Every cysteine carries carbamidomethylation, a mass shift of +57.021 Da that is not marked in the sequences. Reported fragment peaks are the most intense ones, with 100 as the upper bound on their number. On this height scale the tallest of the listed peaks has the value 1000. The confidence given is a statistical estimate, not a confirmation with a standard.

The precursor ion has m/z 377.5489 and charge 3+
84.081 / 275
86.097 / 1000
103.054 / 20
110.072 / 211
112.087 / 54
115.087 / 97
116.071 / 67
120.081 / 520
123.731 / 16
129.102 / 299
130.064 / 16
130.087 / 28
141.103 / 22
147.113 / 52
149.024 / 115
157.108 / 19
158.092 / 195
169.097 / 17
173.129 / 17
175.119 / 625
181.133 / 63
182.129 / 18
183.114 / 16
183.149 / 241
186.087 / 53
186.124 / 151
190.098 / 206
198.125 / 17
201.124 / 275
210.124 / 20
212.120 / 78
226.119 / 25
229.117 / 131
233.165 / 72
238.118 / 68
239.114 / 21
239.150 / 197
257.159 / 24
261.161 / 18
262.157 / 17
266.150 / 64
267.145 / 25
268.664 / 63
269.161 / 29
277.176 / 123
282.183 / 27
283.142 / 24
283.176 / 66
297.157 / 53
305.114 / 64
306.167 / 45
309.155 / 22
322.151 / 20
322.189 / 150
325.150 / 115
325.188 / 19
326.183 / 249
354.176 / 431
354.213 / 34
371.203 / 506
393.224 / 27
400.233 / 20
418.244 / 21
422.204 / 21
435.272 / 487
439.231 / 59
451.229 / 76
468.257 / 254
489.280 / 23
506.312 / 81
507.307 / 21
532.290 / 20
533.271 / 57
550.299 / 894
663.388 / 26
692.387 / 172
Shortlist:
1. GKANPIDLFR (confidence 50%)
2. GKANPLDLFR (confidence 50%)
The I/L forms fit the peaks equally well.
Marked peaks for the leading candidate: y1 = 175.119; y2 = 322.189; y3 = 435.272; y4 = 550.299; y5 = 663.388; b2 = 186.124; b3 = 257.159; b4 = 371.203; b5 = 468.257; y1-18 = 157.108; y1-17 = 158.092; y3-17 = 418.244; y4-18 = 532.290; y4-17 = 533.271; b2-17 = 169.097; b3-18 = 239.150; b3-18^2+ = 120.081; b4-17 = 354.176; b5-17 = 451.229; b5-17^2+ = 226.119; AN internal = 186.087; ID-28 internal = 201.124; ID internal = 229.117; LF-28 internal = 233.165; LF internal = 261.161; ANP internal = 283.142; NPI internal = 325.188; imm. K-17 = 84.081; imm. L/I = 86.097; imm. R-17 = 112.087

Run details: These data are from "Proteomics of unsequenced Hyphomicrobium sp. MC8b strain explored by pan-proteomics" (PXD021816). Organism(s): Hyphomicrobium sp. MC8b. Conditions of this sample: strain: MC8b; material: cells; medium: mineral minimal medium; time: exponential phase; genome: PRJEB40967. Proteins were cut into peptides with trypsin. Spectrometer: Q Exactive HF.